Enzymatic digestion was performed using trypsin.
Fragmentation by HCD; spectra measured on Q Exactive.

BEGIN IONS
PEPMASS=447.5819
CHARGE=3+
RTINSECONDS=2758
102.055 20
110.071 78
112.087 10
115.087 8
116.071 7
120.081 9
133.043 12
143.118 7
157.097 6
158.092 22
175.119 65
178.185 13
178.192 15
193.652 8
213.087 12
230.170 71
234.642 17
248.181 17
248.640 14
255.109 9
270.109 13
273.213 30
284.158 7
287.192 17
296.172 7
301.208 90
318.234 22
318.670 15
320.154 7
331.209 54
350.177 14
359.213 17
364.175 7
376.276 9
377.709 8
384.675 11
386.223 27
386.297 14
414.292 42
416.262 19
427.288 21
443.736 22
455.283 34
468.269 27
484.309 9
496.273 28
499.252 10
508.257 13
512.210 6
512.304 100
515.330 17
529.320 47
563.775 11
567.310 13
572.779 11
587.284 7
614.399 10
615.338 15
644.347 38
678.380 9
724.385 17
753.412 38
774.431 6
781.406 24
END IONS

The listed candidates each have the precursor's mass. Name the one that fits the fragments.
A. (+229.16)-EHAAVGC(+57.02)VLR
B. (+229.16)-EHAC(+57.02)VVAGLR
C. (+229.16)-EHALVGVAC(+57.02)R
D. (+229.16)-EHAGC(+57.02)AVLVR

The answer is (+229.16)-EHAC(+57.02)VVAGLR, option B.

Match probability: 99%
Identified fragments:
ion	m/z
imm H	110.071
whole tag	230.170
y1	175.119
b2	496.273
y1-NH3	158.092
imm E	102.055
y4	416.262
b1	359.213
y5	515.330
b2²⁺	248.640
b3	567.310
imm C(cam)	133.043
y6	614.399
imm R-NH3	112.087
b3²⁺	284.158
b4²⁺	364.175
y7	774.431
Probable second peptide in the scan: (+229.16)-AIDDEEDRFHGVR, charge 4, m/z 447.73; its peaks: y3 331.209, b2 414.292, y4 468.269, b3 529.320, y5 615.338, b4 644.347